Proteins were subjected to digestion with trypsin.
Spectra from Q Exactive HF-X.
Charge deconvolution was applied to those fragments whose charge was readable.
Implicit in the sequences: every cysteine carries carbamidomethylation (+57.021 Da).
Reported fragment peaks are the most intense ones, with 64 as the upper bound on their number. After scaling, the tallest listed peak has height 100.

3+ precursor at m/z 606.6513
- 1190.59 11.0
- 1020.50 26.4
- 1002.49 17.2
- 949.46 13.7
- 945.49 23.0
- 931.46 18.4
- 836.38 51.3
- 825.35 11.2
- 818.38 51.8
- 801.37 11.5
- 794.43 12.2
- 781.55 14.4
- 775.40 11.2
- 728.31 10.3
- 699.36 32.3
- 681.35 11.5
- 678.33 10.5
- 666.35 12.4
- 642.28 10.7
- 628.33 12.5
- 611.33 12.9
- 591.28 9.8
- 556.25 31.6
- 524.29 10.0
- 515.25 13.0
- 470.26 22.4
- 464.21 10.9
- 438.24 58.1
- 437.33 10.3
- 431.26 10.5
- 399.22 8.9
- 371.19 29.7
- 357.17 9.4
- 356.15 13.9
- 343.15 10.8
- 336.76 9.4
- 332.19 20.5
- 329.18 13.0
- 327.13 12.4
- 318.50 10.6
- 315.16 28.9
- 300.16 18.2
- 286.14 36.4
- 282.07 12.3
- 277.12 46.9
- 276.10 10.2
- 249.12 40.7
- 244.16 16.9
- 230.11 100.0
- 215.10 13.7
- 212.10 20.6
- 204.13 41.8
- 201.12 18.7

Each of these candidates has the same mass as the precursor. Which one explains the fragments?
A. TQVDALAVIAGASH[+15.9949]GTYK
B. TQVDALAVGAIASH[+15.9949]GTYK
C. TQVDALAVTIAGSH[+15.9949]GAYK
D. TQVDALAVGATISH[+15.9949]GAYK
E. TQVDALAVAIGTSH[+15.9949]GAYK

E; TQVDALAVAIGTSH[+15.9949]GAYK.

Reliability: probable, 90%
Peaks accounted for: y4 (438.24); y5 (591.28); y6 (678.33); y8 (836.38); y9 (949.46); y10 (1020.50); y12 (1190.59); b2 (230.11); b3 (329.18); b5 (515.25); b6 (628.33); b7 (699.36); y8-H2O (818.38); y9-H2O (931.46); y10-H2O (1002.49); b2-H2O (212.10); b7-H2O (681.35); internal VD (215.10); internal VDA (286.14); internal DAL (300.16); internal DALA (371.19); internal VDAL (399.22)